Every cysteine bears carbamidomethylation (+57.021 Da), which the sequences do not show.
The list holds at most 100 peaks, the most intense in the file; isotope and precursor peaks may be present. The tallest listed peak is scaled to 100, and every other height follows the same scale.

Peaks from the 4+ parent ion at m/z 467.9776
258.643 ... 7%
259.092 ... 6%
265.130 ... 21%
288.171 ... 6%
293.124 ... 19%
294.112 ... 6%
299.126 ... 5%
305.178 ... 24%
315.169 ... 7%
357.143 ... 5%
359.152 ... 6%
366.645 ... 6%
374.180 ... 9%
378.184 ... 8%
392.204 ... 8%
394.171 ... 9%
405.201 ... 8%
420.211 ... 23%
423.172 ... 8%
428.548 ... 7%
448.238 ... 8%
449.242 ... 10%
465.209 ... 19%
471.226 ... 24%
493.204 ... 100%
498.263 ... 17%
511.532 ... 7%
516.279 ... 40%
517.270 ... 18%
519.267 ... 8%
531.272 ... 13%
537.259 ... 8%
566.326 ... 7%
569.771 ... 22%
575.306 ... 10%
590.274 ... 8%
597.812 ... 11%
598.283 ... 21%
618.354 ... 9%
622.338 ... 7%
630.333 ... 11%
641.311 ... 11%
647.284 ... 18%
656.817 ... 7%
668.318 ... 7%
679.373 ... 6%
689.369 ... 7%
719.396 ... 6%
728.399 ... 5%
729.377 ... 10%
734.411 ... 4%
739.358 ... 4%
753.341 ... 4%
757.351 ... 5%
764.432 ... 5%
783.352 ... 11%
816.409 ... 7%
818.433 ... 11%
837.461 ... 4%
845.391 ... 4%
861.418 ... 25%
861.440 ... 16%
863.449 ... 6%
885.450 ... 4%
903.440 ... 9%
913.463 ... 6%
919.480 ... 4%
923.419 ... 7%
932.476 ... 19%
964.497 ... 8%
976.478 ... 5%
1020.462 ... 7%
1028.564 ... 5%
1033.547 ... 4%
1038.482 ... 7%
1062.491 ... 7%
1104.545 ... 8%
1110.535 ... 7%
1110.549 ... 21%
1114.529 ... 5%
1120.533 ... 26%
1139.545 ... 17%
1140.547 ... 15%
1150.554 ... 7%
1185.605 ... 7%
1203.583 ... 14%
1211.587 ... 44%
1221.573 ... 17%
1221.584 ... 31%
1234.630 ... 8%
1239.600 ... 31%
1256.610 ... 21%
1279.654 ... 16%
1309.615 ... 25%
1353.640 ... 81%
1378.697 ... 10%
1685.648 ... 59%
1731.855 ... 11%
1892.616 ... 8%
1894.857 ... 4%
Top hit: [Delta:H(2)C(2)]-HEEAPGHRPTTNPNASK
Match confidence: 0.85
Next best: anything else (confidence 0.15)
Calculated mass: 1867.8925 Da
Precursor mass error: -6.0 ppm
Share of listed intensity explained: 40%
Bonds covered: 8 of 16
Organism: Homo sapiens
Residues whose order the peaks leave open: H1-E2, E3-A4, H7-T10, P13-N14, A15-K17
Fragment matches: y5++ 258.643 | a2 265.130 | b2 293.124 | y3 305.178 | a3 394.171 | a4 465.209 | b4 493.204 | y5-H2O 498.263 | y5 516.279 | b10++ 569.771 | y6 630.333 | b6 647.284 | b12-H2O++ 668.318 | b8-NH3 923.419 | b9-NH3 1020.462 | b10-H2O 1120.533 | a11 1211.587 | b11-H2O 1221.573 | b11 1239.600 | y12 1279.654 | b12 1353.640

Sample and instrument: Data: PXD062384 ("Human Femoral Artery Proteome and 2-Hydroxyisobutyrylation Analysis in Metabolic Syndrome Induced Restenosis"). Sample: Homo sapiens. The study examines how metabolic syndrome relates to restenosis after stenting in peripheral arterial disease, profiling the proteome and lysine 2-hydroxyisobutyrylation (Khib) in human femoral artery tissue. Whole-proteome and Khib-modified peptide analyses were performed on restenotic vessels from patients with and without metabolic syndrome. The proteins had been digested by trypsin. Instrument used: timsTOF Pro. Fragment m/z values are singly charged equivalents where a charge could be assigned, and as recorded otherwise.